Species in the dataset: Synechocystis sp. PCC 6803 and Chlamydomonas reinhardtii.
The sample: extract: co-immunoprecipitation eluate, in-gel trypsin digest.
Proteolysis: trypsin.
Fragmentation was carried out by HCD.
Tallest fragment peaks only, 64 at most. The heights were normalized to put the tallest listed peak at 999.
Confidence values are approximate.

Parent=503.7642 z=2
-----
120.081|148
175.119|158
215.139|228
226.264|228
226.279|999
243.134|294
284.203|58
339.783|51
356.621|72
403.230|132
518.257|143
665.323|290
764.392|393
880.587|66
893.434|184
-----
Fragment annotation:
175.119: y1 +R
403.230: y3 +ID
518.257: y4 +D
665.323: y5 +F
764.392: y6 +V
893.434: y7 +E
243.134: b2 +LE
215.139: a2
120.081: imm. F
Best match: LEVFDIDR [firm, 99%]
Precursor mass error: +0.7 ppm
Share of listed intensity explained: 57%
Cleavages seen: 6 of 7
Species: Chlamydomonas reinhardtii
Measured neutral mass: 1005.514 Da
Order not fixed by the main ion series: I6-D7